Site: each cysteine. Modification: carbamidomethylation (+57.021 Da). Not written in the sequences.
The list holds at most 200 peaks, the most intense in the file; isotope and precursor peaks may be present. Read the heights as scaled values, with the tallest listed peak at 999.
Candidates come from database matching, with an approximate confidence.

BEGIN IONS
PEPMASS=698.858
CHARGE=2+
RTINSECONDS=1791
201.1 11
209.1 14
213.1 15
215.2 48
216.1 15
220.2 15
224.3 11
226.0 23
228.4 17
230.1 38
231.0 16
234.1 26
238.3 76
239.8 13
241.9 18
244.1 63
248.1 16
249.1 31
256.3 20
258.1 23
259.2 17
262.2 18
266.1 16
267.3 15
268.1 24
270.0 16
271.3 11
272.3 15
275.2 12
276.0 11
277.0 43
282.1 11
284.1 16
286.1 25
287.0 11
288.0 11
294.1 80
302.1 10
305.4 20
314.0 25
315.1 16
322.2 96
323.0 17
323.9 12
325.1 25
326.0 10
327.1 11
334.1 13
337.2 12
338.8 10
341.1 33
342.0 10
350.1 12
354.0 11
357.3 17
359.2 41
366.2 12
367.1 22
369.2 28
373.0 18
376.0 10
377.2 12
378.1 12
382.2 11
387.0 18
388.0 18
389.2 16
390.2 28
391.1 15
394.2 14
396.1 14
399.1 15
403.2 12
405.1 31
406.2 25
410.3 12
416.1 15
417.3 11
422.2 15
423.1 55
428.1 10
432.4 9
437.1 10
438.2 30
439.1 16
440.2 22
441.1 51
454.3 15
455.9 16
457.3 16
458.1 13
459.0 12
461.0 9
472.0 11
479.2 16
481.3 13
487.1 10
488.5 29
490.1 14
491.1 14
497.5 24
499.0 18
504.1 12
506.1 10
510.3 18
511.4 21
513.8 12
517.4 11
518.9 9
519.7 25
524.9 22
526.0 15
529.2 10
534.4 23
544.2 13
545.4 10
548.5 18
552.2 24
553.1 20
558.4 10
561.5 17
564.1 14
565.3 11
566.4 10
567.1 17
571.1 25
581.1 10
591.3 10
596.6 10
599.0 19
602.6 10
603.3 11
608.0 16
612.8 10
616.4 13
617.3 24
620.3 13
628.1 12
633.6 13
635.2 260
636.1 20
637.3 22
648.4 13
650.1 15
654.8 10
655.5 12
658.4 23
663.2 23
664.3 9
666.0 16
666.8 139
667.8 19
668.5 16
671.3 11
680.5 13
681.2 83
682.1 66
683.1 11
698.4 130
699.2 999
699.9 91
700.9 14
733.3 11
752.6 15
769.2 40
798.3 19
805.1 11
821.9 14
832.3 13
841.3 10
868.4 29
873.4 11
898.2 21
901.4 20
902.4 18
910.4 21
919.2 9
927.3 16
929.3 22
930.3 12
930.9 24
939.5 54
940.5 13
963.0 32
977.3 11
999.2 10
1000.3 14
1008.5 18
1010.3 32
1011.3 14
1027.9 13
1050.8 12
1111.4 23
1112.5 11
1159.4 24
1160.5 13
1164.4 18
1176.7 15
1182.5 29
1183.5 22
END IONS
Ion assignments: b2+ (215.2), a3+ (258.1), b3-H2O+ (268.1), b3+ (286.1), a4+ (359.2), b4-H2O+ (369.2), b4+ (387.0), y3+ (390.2), b5-H2O+ (440.2), b6+ (529.2), y6+ (769.2), y7+ (868.4), y8+ (939.5), y8+ iso1 (940.5), y9+ (1010.3), y9+ iso1 (1011.3), y10+ (1111.4), y10+ iso1 (1112.5), y11+ (1182.5), y11+ iso1 (1183.5)
Potential peptides:
#1 TLATAAVSYESQR (very high, 99%)
PTMs: none; Formula: C59H97N17O22; Calculated monoisotopic mass: 1395.6994 Da; Bond coverage: 7 of 12; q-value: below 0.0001; Neutral mass: 1395.701 Da

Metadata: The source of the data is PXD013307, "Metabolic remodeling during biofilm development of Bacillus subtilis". The sample originates from Bacillus subtilis subsp. subtilis NCIB 3610 = ATCC 6051 = DSM 10. Protein digestion was performed with trypsin. The peptide ions were fragmented by HCD. Fragment tolerance: 0.5 m/z.